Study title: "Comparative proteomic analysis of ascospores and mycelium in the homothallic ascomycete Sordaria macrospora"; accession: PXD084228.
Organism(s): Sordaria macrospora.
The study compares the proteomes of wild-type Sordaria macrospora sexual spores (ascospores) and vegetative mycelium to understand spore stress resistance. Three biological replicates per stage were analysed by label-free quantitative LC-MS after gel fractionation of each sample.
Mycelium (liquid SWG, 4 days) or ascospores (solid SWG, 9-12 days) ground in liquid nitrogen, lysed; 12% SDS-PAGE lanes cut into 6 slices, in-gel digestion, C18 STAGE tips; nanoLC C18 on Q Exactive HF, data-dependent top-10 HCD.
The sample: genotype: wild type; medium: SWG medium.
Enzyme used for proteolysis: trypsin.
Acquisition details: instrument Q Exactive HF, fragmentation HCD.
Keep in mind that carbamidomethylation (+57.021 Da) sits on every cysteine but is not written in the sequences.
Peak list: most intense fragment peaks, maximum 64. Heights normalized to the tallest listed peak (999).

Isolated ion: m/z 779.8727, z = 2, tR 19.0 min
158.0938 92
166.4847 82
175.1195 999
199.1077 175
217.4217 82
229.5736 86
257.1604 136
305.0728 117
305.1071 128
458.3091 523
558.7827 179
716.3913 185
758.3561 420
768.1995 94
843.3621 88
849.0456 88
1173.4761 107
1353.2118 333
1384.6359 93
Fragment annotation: 175.1195 (y1) | 458.3091 (y4) | 716.3913 (y6) | 558.7827 (y9++) | 199.1077 (b2) | 843.3621 (b7) | 1384.6359 (b12) | 158.0938 (y1-NH3) | 257.1604 (y2-NH3)
Peptide: TPEDERDEEALVR (90%)
Modifications: none
Theoretical neutral mass: 1557.7271 Da
Error: +2.4 ppm
Share of listed intensity explained: 62%
Bonds covered: 5 of 12
Protein: DUF6987 domain-containing protein (SMACR_01815, A0A8S9A5T4)
Taxon: Sordaria macrospora
Order not fixed by the main ion series: T1-P2, E3-D4, E5-D7, A10-V12